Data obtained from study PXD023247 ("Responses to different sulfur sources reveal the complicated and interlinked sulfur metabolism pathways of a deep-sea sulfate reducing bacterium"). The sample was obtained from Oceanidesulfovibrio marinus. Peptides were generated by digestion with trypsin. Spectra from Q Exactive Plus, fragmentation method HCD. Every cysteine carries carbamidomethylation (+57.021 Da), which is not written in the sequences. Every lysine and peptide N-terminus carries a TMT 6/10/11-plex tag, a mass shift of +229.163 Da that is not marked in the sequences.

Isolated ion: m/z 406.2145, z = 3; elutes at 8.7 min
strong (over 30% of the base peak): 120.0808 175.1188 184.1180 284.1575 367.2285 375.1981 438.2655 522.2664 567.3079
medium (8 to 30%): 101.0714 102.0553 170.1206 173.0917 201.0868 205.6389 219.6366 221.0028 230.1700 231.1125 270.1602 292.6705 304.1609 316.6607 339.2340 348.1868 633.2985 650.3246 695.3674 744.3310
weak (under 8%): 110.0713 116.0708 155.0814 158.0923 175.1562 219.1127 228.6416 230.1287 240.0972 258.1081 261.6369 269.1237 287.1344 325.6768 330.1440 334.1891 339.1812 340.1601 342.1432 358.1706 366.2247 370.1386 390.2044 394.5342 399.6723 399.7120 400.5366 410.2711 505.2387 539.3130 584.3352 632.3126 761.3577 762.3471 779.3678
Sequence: HAEQFAER [very strong]
Elemental formula: C50[13C]4H82N15[15N]O16 | Monoisotopic mass: 1215.6199 Da | Precursor error: +1.4 ppm | Matched intensity: 81% | Bond coverage: 7 of 7 | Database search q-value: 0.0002 | Protein's organism: Oceanidesulfovibrio marinus | Residues whose order the peaks leave open: none
Assigned peaks: {"101.0714": "Imm-Q", "102.0553": "Imm-E", "110.0713": "Imm-H", "120.0808": "Imm-F", "158.0923": "y1-NH3+", "173.0917": "internal AE-CO", "175.1188": "y1+", "184.1180": "b1++", "201.0868": "internal AE", "219.1127": "internal FA", "219.6366": "b2++", "230.1700": "intact tag", "240.0972": "internal EQ-H2O", "258.1081": "internal EQ", "261.6369": "y4++", "284.1575": "b3++", "287.1344": "y2-NH3+", "304.1609": "y2+", "316.6607": "y5-H2O++", "339.1812": "b4-H2O++", "339.2340": "a1+", "348.1868": "b4++", "358.1706": "y3-NH3+", "367.2285": "b1+", "375.1981": "y3+", "400.5366": "precursor-NH3+++", "410.2711": "a2+", "438.2655": "b2+", "505.2387": "y4-NH3+", "522.2664": "y4+", "539.3130": "a3+", "567.3079": "b3+", "632.3126": "y5-H2O+", "633.2985": "y5-NH3+", "650.3246": "y5+", "695.3674": "b4+", "761.3577": "y6-H2O+", "762.3471": "y6-NH3+", "779.3678": "y6+"}